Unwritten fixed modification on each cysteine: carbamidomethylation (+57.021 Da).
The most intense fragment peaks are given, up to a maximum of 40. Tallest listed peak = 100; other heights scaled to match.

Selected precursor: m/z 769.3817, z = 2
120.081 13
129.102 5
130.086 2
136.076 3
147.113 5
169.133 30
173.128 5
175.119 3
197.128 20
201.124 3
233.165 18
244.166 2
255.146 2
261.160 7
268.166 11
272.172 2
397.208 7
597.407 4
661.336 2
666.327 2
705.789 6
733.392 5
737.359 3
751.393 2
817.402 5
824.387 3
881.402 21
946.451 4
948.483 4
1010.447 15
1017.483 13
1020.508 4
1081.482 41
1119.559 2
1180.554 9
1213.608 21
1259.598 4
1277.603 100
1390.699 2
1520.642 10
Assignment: FLPVAEGSGM(ox)GSLEK
Posterior probability: 99%
Modifications: oxidation on M10; Elemental formula: C67H108N16O23S; Backbone bonds with an ion: 9 of 14; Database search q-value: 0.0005; Observed mass: 1536.749 Da
Fragment assignments: 120.081 [F immonium], 129.102 [y1-H2O], 130.086 [y1-NH3], 147.113 [y1], 169.133 [internal-PV-CO], 173.128 [internal-SL-CO], 197.128 [internal-PV], 201.124 [internal-SL], 233.165 [a2], 261.160 [b2], 268.166 [internal-PVA], 397.208 [internal-PVAE], 737.359 [y7], 817.402 [y9-CH4SO], 824.387 [y8], 881.402 [y9], 946.451 [y10-CH4SO], 1010.447 [y10], 1017.483 [y11-CH4SO], 1081.482 [y11], 1180.554 [y12], 1213.608 [y13-CH4SO], 1259.598 [y13-H2O], 1277.603 [y13], 1390.699 [y14]

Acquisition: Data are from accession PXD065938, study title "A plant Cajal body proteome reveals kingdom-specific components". The sample was taken from Nicotiana benthamiana. Experimental condition: material: leaf nuclear fractions and isolated Cajal bodies; extract: fluorescence-activated sorted nuclei and particles, crosslink reversed; method: label-free, Orbitrap Exploris 480, top20 HCD; pooled peak list. The proteins had been digested by trypsin. Fragment peaks have been charge-reduced to 1+ wherever their charge could be determined.